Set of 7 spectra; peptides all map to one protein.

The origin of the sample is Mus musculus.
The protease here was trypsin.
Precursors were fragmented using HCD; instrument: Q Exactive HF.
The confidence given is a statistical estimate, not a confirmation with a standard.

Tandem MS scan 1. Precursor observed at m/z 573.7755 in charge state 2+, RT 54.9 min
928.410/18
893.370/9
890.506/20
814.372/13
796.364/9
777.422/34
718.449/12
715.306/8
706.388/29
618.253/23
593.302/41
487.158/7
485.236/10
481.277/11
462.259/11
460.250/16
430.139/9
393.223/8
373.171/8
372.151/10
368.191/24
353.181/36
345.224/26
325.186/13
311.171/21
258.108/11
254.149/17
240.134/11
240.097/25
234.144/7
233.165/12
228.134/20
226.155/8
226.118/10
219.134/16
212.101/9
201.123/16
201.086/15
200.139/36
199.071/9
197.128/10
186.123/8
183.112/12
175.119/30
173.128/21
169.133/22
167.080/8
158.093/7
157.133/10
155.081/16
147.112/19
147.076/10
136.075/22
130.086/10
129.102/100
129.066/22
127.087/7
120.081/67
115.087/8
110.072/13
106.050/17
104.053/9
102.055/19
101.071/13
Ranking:
#1 LSGDGMGPVNIS - 99%
Explained peaks: {"b7": 618.253, "a2": 173.128, "b10": 928.410, "y1": 106.050, "b2": 201.123, "y2": 219.134, "b9": 814.372, "b2-H2O": 183.112, "b3-H2O": 240.134, "b9-H2O": 796.364, "Imm-M": 104.053, "b8": 715.306, "b4": 373.171}

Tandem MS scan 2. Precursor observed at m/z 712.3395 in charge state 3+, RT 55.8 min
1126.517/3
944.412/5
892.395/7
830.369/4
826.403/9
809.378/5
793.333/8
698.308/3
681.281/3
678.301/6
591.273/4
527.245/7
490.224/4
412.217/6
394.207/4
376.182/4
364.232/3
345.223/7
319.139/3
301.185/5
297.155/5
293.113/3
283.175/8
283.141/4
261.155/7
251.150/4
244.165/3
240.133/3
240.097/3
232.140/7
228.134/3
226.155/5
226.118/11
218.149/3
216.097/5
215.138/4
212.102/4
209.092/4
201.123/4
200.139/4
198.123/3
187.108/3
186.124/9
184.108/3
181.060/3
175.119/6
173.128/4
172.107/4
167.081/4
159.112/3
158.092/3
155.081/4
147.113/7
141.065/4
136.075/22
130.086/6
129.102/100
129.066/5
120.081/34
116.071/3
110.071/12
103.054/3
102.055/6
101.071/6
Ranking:
#1 LSGDGM[+15.9949]GPVNISVVN[+0.9840]STGGN[+0.9840]GGK - 98%
Explained peaks: {"y1-H2O": 129.102, "y2-H2O": 186.124, "y9": 793.333, "y1": 147.113, "y3": 261.155, "y10": 892.395, "y8": 678.301, "y1-NH3": 130.086, "b10": 944.412, "y7": 591.273, "y6": 490.224, "b9": 830.369, "b2": 201.123, "y4": 376.182, "a2": 173.128, "y2-NH3": 187.108, "b12-H2O": 1126.517, "b3-H2O": 240.133}

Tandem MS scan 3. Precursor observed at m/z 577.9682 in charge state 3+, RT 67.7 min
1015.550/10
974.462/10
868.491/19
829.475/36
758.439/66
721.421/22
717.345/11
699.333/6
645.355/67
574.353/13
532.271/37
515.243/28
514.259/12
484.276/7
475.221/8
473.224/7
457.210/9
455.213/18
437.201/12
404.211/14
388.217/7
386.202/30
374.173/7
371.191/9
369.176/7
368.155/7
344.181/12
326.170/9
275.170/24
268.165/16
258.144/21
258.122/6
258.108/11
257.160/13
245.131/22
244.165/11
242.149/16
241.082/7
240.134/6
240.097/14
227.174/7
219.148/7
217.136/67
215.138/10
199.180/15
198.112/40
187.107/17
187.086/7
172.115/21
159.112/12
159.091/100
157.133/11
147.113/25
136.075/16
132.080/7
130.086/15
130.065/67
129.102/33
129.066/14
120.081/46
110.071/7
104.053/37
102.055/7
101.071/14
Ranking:
#1 MLETK[+114.0317]WALLQEQK - 90%
Explained peaks: {"Imm-W": 159.091, "a2": 217.136, "y5": 645.355, "y6": 758.439, "y4": 532.271, "Imm-M": 104.053, "y7": 829.475, "y1-H2O": 129.102, "y3-H2O": 386.202, "y4-NH3": 515.243, "y1": 147.113, "y2": 275.170, "b2": 245.131, "y2-NH3": 258.144, "int. ETK[+114.0317]-H2O": 455.213, "int. LQ": 242.149, "int. LL-CO": 199.180, "y1-NH3": 130.086, "Imm-Q": 101.071, "int. QE-H2O": 240.097, "y3": 404.211, "y2-H2O": 257.160, "y4-H2O": 514.259, "int. TK[+114.0317]": 344.181, "int. QE": 258.108, "b5": 717.345, "y8": 1015.550, "b7": 974.462, "int. TK[+114.0317]-H2O": 326.170, "int. LQE": 371.191, "b4-H2O": 457.210, "b4": 475.221, "int. ETK[+114.0317]": 473.224, "b3": 374.173, "Imm-E": 102.055, "int. LLQE": 484.276, "int. LL": 227.174, "int. WA": 258.122, "b5-H2O": 699.333}

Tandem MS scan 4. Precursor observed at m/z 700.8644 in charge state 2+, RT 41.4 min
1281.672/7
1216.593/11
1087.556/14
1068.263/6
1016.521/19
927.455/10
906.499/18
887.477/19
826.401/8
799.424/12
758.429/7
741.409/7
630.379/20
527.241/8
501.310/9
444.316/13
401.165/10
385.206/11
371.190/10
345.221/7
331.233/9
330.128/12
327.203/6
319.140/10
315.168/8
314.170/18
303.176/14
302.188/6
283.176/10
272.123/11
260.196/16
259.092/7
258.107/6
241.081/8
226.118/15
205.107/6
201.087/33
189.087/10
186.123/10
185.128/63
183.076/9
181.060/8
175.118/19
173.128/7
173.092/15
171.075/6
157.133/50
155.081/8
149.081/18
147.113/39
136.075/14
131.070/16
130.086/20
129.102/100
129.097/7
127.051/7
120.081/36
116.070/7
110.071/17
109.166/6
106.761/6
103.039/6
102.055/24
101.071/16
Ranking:
#1 IAEAEEQGELAIK - 99%
Explained peaks: {"y1-H2O": 129.102, "b2": 185.128, "a2": 157.133, "y1": 147.113, "Imm-E": 102.055, "y1-NH3": 130.086, "y6": 630.379, "y8": 887.477, "y9": 1016.521, "b3": 314.170, "y2": 260.196, "Imm-Q": 101.071, "y10": 1087.556, "y4": 444.316, "int. EAE": 330.128, "b4": 385.206, "y11": 1216.593, "int. AEA": 272.123, "int. AEAE": 401.165, "int. GELA": 371.190, "y3": 331.233, "y7-NH3": 741.409, "y7": 758.429}

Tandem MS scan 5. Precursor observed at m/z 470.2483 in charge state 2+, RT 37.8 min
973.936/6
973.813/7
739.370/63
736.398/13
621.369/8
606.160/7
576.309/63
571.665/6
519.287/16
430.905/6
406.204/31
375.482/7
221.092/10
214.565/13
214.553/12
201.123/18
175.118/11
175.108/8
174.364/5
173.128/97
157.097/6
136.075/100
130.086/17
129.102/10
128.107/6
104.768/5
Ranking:
#1 SLYGLGSSR - 99%
Explained peaks: {"Imm-Y": 136.075, "a2": 173.128, "y7": 739.370, "y6": 576.309, "y4": 406.204, "b2": 201.123, "y5": 519.287, "y1": 175.118, "int. YG": 221.092}

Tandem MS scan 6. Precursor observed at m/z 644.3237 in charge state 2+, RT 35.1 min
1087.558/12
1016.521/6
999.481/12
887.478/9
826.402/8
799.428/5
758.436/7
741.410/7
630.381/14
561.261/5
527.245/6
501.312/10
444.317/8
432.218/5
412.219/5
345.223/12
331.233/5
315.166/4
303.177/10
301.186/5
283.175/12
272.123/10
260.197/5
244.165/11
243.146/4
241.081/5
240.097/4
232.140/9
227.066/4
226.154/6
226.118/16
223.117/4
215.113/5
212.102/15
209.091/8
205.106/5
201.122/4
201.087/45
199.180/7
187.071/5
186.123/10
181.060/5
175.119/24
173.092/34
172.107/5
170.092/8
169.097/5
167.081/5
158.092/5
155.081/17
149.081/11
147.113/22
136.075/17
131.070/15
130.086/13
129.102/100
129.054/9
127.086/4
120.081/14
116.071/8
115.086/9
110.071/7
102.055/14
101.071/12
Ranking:
#1 AEAEEQGELAIK - 99%
Explained peaks: {"y1-H2O": 129.102, "b2": 201.087, "a2": 173.092, "y1": 147.113, "y6": 630.381, "Imm-E": 102.055, "y1-NH3": 130.086, "Imm-Q": 101.071, "y10": 1087.558, "b3": 272.123, "y8": 887.478, "y4": 444.317, "y7": 758.436, "y7-NH3": 741.410, "y9": 1016.521, "y3": 331.233, "y2": 260.197}

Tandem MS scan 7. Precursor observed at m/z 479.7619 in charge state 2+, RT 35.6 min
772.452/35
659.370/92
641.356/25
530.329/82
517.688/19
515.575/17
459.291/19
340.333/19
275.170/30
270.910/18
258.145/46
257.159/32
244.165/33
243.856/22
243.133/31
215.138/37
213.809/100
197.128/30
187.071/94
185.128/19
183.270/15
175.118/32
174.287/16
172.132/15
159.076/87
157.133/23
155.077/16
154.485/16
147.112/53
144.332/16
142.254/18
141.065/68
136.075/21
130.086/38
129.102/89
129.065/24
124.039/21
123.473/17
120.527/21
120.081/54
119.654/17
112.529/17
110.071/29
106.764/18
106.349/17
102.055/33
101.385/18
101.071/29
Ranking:
#1 GELEAALQK - 99%
Explained peaks: {"b2": 187.071, "y6": 659.370, "y1-H2O": 129.102, "a2": 159.076, "y5": 530.329, "y1": 147.112, "y2-NH3": 258.145, "y1-NH3": 130.086, "y7": 772.452, "Imm-E": 102.055, "y2-H2O": 257.159, "y2": 275.170, "Imm-Q": 101.071, "y6-H2O": 641.356, "y4": 459.291}

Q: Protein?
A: Keratin, type II cytoskeletal 7 (Krt7, Q9DCV7).

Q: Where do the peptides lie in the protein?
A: SLYGLGSSR (32-40), MLETKWALLQEQK (112-124), IAEAEEQGELAIK (330-342), AEAEEQGELAIK (331-342), GELEAALQK (349-357), LSGDGMGPVNIS (397-408), LSGDGMGPVNISVVNSTGGNGGK (397-419).

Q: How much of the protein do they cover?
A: A total of 67 of 457 residues (15%).